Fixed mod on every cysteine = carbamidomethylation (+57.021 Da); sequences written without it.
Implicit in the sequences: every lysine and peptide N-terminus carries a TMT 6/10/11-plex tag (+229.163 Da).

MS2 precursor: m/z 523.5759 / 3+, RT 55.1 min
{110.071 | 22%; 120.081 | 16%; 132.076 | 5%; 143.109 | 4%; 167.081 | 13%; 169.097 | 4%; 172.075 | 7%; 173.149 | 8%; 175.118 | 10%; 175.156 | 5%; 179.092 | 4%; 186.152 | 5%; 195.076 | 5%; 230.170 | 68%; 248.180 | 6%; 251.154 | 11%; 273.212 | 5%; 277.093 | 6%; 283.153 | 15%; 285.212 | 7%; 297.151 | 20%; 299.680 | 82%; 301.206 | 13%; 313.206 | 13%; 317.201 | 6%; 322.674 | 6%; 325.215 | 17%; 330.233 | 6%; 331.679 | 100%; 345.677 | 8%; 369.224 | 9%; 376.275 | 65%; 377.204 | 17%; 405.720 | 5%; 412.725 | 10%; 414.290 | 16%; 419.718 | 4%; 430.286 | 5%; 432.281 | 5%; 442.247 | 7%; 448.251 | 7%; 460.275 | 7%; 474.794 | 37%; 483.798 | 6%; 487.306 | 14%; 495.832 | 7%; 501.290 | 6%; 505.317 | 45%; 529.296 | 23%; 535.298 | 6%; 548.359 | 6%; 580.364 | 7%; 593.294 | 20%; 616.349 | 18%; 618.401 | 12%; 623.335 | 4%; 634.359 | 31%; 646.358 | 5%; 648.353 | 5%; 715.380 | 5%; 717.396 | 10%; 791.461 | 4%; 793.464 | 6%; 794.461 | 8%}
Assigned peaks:
- tag ion, 230.170
- y1+, 376.275
- y2+, 505.317
- y3+, 634.359
- b3-H3PO4+, 593.294
- y3-H2O+, 616.349
- b1+, 377.204
- immonium F, 120.081
- y2-H2O+, 487.306
- y4-CH4SO+, 717.396
- b2-CH4SO+, 460.275
Putative peptide: M(+15.99)FS(+79.97)PM(+15.99)EEK
Posterior probability: 99%
Formula: C59[13C]8H108N11[15N]2O23PS2 | Calculated monoisotopic mass: 1567.7069 Da | Explained intensity: 33% | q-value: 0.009 | Source protein: AF4/FMR2 family member 4 (AFF4, Q9UHB7) | Taxon: Homo sapiens

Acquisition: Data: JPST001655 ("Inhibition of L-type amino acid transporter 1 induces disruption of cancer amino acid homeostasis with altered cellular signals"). Taxonomy: Homo sapiens. Sample conditions: material: biliary tract cancer cells; strain: KKU-100; time: 15 min; extract: Fe(III)-IMAC phosphopeptide enrichment. The proteins had been digested by trypsin. What were the spectra measured on? Q Exactive.